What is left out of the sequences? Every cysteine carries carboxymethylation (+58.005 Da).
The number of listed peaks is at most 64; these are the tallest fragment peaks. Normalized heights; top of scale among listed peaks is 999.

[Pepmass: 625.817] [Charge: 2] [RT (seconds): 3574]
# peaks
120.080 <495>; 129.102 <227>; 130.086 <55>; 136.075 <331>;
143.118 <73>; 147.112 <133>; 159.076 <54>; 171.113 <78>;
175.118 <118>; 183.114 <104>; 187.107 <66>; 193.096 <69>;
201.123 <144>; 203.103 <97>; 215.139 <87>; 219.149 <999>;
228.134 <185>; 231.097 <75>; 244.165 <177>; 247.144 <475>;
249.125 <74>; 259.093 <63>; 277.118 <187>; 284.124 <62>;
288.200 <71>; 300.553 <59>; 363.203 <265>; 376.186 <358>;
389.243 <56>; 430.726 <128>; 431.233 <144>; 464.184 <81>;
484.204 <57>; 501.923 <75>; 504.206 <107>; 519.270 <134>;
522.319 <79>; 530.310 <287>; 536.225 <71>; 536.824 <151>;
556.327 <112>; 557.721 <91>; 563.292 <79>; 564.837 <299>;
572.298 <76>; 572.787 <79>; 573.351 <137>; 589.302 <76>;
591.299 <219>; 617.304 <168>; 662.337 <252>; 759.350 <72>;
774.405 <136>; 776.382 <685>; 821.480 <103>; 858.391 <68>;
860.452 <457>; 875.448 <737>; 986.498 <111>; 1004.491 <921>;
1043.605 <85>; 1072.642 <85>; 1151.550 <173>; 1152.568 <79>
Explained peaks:
* 147.11 = y1 +K
* 389.24 = y3 +LE
* 591.30 = y5 +SD
* 662.34 = y6 +A
* 776.38 = y7 +N
* 875.45 = y8 +V
* 1004.49 = y9 +E
* 1151.55 = y10 +F
* 247.14 = b2 +VF
* 376.19 = b3 +E
* 589.30 = b5 +VN
* 129.10 = y1-H2O
* 130.09 = y1-NH3
* 759.35 = y7-NH3
* 219.15 = a2
* 617.30 = parent-NH3(2+)
* 159.08 = int AS
* 249.13 = int FE-CO
* 277.12 = int FE
* 120.08 = Imm-F
Putative peptide: VFEVNASDLEK (prob. 99%)
Elemental formula: C55H87N13O20; Calculated mass: 1249.6190 Da; Intensity explained: 54%; Cleavages seen: 8 of 10

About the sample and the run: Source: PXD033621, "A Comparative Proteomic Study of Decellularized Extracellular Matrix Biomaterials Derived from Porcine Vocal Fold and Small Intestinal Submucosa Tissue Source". Sampled organism(s): Sus scrofa. Sample details: material: vocal fold; treatment: decellularized. Protease for the digest: trypsin. Data acquired on Orbitrap Fusion.